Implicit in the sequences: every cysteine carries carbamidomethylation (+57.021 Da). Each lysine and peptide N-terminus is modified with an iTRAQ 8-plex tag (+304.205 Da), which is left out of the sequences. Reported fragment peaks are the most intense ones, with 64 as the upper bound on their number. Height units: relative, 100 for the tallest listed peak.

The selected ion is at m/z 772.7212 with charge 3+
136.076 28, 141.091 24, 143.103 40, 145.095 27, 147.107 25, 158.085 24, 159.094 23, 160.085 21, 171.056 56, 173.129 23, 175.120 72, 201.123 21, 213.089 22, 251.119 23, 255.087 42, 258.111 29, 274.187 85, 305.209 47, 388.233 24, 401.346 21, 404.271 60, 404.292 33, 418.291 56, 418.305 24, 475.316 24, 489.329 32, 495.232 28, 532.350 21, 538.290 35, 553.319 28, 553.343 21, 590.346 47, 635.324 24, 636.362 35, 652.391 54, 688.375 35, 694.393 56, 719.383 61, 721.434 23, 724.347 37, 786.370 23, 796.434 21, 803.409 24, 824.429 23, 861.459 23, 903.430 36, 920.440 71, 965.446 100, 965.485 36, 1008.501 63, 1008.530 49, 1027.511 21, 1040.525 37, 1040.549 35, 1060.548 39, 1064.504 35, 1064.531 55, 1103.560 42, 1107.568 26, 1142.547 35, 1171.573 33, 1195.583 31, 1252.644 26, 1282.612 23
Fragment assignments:
175.120 y1
538.290 y4
694.393 y6
1008.501 y9
1252.644 y11
475.316 b2
590.346 b3
719.383 b4
965.446 b6
1064.531 b7
1195.583 b8
136.076 Y immonium
Peptide call: VADEMDVMLGQEVGYSIR
Certainty: 99%
Modified residues: only the fixed ones | Formula: C92[13C]7H162N25[15N]O33S2 | Theoretical neutral mass: 2315.1444 Da | Precursor error: -1.1 ppm | Bond coverage: 10 of 17 | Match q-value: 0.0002 | Protein's organism: Mus musculus | Residues the ladder does not order: V1-A2, M5-D6, G10-E12, V13-G14, Y15-I17

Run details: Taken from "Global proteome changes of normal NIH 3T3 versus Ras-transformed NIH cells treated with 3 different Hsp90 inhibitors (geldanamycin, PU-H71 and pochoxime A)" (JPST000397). The sample was prepared from Mus musculus. The protease used was trypsin. The instrument was TripleTOF 5600.